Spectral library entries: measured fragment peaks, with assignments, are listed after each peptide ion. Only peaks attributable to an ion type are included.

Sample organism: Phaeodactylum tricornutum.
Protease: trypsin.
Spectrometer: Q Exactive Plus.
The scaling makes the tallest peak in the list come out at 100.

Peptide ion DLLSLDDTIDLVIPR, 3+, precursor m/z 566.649
* mz 175.118 intens 16 y1
* mz 185.165 intens 3 internal LV-CO
* mz 201.123 intens 100 a2
* mz 213.159 intens 3 internal LV
* mz 229.118 intens 57 b2
* mz 255.144 intens 19 y2-NH3
* mz 272.171 intens 34 y2
* mz 314.096 intens 4 internal DDT-H2O
* mz 328.186 intens 7 internal DLV
* mz 332.109 intens 4 internal DDT
* mz 342.201 intens 10 b3
* mz 385.255 intens 34 y3
* mz 411.222 intens 14 b4-H2O
* mz 429.233 intens 8 b4
* mz 445.190 intens 4 internal LDDT
* mz 484.323 intens 49 y4
* mz 597.407 intens 27 y5
* mz 657.347 intens 2 b6
* mz 712.434 intens 58 y6
* mz 825.518 intens 4 y7
* mz 855.414 intens 4 b8-H2O
* mz 926.558 intens 3 y8
* mz 1156.614 intens 4 y10
Chance of being right: 0.99